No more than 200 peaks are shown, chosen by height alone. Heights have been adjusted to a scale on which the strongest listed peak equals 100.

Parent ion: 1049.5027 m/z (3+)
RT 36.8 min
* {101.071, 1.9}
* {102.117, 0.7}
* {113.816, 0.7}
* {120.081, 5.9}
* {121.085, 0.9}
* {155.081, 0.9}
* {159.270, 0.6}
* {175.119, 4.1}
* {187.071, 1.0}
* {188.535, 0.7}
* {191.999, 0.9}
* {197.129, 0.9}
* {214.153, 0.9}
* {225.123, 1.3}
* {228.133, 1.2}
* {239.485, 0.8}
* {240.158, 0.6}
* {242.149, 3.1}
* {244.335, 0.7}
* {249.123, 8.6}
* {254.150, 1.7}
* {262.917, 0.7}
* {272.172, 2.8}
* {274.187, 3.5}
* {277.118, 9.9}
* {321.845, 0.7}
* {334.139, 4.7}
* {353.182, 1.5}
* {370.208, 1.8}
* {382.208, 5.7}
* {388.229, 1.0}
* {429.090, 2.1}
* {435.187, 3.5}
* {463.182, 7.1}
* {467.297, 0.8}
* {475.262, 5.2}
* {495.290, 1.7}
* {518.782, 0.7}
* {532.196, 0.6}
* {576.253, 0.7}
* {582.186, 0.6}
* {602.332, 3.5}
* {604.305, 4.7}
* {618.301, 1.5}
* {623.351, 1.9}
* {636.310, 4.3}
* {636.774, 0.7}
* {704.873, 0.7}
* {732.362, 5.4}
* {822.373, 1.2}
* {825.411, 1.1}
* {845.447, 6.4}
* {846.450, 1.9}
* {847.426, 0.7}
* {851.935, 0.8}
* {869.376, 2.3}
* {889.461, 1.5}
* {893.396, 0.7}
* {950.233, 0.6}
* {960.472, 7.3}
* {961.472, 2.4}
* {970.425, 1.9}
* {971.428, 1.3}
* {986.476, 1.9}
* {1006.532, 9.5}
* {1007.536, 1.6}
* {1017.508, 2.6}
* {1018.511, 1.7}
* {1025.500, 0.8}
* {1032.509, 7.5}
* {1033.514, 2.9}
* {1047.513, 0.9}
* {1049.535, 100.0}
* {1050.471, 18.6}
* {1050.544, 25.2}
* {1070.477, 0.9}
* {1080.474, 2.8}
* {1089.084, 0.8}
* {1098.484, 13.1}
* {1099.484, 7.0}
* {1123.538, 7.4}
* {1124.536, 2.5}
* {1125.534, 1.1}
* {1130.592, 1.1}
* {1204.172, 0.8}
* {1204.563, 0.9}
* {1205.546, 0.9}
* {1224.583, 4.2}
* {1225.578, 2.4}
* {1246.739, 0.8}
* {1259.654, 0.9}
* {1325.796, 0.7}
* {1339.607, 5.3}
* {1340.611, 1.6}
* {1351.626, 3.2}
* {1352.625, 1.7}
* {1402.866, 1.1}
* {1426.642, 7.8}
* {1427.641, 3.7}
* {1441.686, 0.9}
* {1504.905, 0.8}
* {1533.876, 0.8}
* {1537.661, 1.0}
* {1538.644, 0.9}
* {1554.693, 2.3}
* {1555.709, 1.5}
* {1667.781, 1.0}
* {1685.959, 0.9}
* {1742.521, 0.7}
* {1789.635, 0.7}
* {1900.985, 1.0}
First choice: FEGEPATHTQPGVQLQSN[+0.9840]TYDLQESNVR
How sure: confident, 99%
Close rivals: nothing close
Modified residues: deamidation on N18; Formula: C134H204N38O50; Calculated monoisotopic mass: 3145.4589 Da; Source protein: Septin-6 (SEPTIN6, Q14141); Protein positions: 67-94; Taxon: Homo sapiens
Fragment annotation: {"101.07": "immonium Q", "120.08": "immonium F", "121.09": "immonium F 13C", "155.08": "PG internal", "175.12": "y(1)", "187.07": "EG internal", "214.15": "QL-28 internal", "228.13": "VQ internal", "242.15": "QL internal", "249.12": "a(2)", "254.15": "PGV internal", "274.19": "y(2)", "277.12": "b(2)", "334.14": "b(3)", "370.21": "QLQ internal", "382.21": "QPGV internal", "388.23": "y(3)", "435.19": "a(4)", "463.18": "b(4)", "475.26": "y(4)", "495.29": "PGVQL internal", "604.31": "y(5)", "623.35": "PGVQLQ internal", "636.31": "PATHTQ internal", "732.36": "y(6)", "845.45": "y(7)", "846.45": "y(7) 13C", "869.38": "b(8)", "960.47": "y(8)", "961.47": "y(8) 13C", "970.43": "b(9)", "971.43": "b(9) 13C", "1080.47": "b(10)-18", "1098.48": "b(10)", "1099.48": "b(10) 13C", "1123.54": "y(9)", "1124.54": "y(9) 13C", "1125.53": "y(9) 13C2", "1224.58": "y(10)", "1225.58": "y(10) 13C", "1339.61": "y(11)", "1340.61": "y(11) 13C", "1351.63": "b(13)", "1352.63": "b(13) 13C", "1426.64": "y(12)", "1427.64": "y(12) 13C", "1537.66": "y(13)-17", "1554.69": "y(13)", "1555.71": "y(13) 13C", "1667.78": "y(14)"}

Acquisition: The sample material stems from Homo sapiens. Recorded for this sample: clinical group: histologically normal; time: adult; material: CD4+ T cells; extract: basic reversed-phase peptide fractionation; method: basic reversed-phase fractionation, LTQ Orbitrap Velos; fraction: 18. enzyme=trypsin. Fragmentation mode: HCD.